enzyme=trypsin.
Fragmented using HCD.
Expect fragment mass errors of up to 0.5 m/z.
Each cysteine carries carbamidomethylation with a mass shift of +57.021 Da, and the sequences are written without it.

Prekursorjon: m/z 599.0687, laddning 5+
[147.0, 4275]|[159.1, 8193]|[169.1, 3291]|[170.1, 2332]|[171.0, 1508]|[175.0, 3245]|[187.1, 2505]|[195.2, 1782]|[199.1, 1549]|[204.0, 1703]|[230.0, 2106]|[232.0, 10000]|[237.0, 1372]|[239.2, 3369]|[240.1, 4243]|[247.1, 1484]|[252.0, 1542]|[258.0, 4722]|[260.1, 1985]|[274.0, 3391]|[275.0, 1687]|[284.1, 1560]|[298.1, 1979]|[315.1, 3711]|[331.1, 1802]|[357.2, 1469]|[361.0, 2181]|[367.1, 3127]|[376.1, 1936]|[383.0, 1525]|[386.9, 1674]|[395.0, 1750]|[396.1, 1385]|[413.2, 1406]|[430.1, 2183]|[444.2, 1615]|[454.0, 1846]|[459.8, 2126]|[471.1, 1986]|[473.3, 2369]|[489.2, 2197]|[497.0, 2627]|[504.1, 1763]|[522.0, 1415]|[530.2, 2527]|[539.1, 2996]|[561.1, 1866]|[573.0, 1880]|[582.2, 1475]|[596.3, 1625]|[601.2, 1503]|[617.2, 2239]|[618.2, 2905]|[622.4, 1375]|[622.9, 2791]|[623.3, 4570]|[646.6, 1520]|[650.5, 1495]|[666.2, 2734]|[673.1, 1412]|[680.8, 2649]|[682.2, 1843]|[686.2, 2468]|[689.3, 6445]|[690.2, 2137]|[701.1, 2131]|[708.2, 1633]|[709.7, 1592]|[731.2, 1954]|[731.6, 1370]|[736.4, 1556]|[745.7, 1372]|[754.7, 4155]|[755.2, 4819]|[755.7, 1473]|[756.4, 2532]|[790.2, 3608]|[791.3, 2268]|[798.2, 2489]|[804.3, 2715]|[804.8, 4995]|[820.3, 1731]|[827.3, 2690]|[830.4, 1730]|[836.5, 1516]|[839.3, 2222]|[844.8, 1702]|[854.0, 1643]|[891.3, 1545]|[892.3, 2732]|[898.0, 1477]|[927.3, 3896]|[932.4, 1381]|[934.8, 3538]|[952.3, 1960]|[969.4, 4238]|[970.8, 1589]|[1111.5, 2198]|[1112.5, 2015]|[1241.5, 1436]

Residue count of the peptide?
25 residues long.

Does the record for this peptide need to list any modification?
No, none.

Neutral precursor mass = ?
First m/z − 1.00728, then × 5: 2990.307 Da.

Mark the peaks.
147.0 -> y1 | 159.1 -> imm W | 175.0 -> b2 | 258.0 -> y2-NH3 | 361.0 -> b3 | 376.1 -> y3 | 471.1 -> b4-H2O | 489.2 -> b4 | 618.2 -> b5 | 623.3 -> y15^3+ | 689.3 -> y11^2+ | 755.2 -> y12^2+ | 790.2 -> b7 or y6 | 804.8 -> y13^2+ | 854.0 -> y14^2+ | 891.3 -> b8 | 927.3 -> y7 | 969.4 -> y16^2+ | 1111.5 -> y9

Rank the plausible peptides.
SSWQEGDTYACVVMHEALHNHYTQK [near certain, 99%]